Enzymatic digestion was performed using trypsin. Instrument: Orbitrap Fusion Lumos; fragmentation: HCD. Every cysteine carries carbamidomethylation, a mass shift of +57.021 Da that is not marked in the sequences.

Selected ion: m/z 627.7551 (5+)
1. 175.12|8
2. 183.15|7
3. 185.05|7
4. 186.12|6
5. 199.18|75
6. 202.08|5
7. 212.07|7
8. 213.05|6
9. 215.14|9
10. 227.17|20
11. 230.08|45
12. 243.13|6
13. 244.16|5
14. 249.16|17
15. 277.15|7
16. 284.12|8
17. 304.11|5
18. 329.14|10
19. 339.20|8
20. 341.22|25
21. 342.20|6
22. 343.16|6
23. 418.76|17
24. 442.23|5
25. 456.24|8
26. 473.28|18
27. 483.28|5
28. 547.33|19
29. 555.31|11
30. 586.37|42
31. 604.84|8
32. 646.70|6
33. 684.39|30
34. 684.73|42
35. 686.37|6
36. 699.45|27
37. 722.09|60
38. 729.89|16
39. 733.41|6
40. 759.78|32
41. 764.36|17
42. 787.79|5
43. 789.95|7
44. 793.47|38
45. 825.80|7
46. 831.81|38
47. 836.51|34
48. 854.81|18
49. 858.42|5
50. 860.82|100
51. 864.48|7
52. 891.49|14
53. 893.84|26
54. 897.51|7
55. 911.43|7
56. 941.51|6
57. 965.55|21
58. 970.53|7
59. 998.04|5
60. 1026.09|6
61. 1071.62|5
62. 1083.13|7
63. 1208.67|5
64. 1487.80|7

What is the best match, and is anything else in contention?
LIDNVSDTLILRPLISYDKEHIINLAR 99%

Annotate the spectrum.
y1 175.12
a2 199.18
int(DN-CO) 202.08
int(TL) 215.14
b2 227.17
int(DN) 230.08
int(SDT) 304.11
int(DNV) 329.14
int(IIN) 341.22
b3 342.20
int(IDN) 343.16
y7++ 418.76
int(IDNV) 442.23
b4 456.24
y4 473.28
y8++ 483.28
y9++ 547.33
b5 555.31
y5 586.37
y10++ 604.84
y16+++ 646.70
y17+++ 684.39
y17+++ M+1 684.73
y11++ 686.37
y6 699.45
y18+++ 722.09
y12++ 729.89
y19+++ 759.78
y20+++ 793.47
y21+++ 831.81
y7 836.51
b8 858.42
y22+++ 860.82
y15++ 891.49
y23+++ 893.84
y8 965.55
y17++ 1026.09
y10 1208.67

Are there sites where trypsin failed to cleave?
1 skipped, after K19.

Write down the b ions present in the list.
b2, b3, b4, b5 and b8.

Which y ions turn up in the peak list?
y1, y4, y5, y6, y7, y8, y9, y10, y11, y12, y15, y16, y17, y18, y19, y20, y21, y22 and y23.

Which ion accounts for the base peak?
At m/z 860.82 the ion is y22+++, which denotes the last 22 residues (SDTLILRPLISYDKEHIINLAR), charge 3+.